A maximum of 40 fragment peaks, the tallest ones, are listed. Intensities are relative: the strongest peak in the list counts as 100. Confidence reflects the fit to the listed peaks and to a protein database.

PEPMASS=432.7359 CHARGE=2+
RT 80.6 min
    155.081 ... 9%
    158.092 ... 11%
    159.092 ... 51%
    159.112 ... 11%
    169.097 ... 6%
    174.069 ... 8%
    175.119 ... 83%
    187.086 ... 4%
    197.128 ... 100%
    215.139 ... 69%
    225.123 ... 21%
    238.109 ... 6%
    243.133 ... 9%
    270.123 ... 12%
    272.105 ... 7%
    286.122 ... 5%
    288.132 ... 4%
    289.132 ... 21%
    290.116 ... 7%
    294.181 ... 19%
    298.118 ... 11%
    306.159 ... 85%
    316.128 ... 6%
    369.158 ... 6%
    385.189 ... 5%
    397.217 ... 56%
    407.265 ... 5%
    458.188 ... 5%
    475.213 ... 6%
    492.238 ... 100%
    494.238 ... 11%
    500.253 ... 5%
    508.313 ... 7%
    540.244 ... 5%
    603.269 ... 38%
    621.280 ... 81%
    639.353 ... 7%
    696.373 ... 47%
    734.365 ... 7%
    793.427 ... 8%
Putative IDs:
#1 APGMTLFK (0.99)
Modified residues: none | Elemental formula: C40H65N9O10S | Calculated mass: 863.4575 Da | Intensity explained: 16% | Species: Ruegeria pomeroyi | Stretches of unproven order: F7-K8
Assignments:
    155.081 ... 9% = unassigned
    158.092 ... 11% = unassigned
    159.092 ... 51% = unassigned
    159.112 ... 11% = unassigned
    169.097 ... 6% = b(2)+
    174.069 ... 8% = unassigned
    175.119 ... 83% = unassigned
    187.086 ... 4% = unassigned
    197.128 ... 100% = unassigned
    215.139 ... 69% = unassigned
    225.123 ... 21% = unassigned
    238.109 ... 6% = unassigned
    243.133 ... 9% = unassigned
    270.123 ... 12% = unassigned
    272.105 ... 7% = unassigned
    286.122 ... 5% = unassigned
    288.132 ... 4% = unassigned
    289.132 ... 21% = unassigned
    290.116 ... 7% = unassigned
    294.181 ... 19% = y(2)+
    298.118 ... 11% = unassigned
    306.159 ... 85% = unassigned
    316.128 ... 6% = unassigned
    369.158 ... 6% = unassigned
    385.189 ... 5% = unassigned
    397.217 ... 56% = y(7)++
    407.265 ... 5% = y(3)+
    458.188 ... 5% = unassigned
    475.213 ... 6% = unassigned
    492.238 ... 100% = unassigned
    494.238 ... 11% = unassigned
    500.253 ... 5% = unassigned
    508.313 ... 7% = y(4)+
    540.244 ... 5% = unassigned
    603.269 ... 38% = unassigned
    621.280 ... 81% = unassigned
    639.353 ... 7% = y(5)+
    696.373 ... 47% = y(6)+
    734.365 ... 7% = unassigned
    793.427 ... 8% = y(7)+

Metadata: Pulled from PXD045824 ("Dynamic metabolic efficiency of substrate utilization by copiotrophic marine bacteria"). The study covers Alteromonas macleodii and Ruegeria pomeroyi DSS-3. The digest was prepared with trypsin. MS used: Orbitrap Fusion.